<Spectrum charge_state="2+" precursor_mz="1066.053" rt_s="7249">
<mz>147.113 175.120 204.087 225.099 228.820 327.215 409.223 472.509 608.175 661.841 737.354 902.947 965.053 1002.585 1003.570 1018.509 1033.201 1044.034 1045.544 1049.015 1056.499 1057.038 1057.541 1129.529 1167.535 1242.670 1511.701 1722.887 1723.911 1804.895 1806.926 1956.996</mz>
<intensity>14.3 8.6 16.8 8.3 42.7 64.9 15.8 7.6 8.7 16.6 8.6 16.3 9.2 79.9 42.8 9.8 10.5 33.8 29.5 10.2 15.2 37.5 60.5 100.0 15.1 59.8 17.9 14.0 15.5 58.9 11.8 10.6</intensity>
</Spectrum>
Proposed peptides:
- AVRPPVPAVDFTNTQEAYR - good, 90%
Elemental formula: C95H147N27O29
Calculated monoisotopic mass: 2130.0858 Da
From protein: Proline dehydrogenase 1, mitochondrial (Prodh, Q9WU79)
Residues: 44-62
Species: Mus musculus
Order taken from the database: A1-R3, P4-V6, P7-D10, F11-E16, A17-Y18
Identified fragments: y9 = 1129.529, b10 = 1002.585, b3 = 327.215, p-NH3²⁺ = 1057.541, y16 = 1804.895, p-H2O²⁺ = 1057.038, y13 = 1511.701, y16²⁺ = 902.947, y3 = 409.223, b16 = 1722.887, b18 = 1956.996, y1 = 175.120

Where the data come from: Sample: Mus musculus. Proteins were subjected to digestion with trypsin. Spectra were recorded on Q Exactive using HCD fragmentation.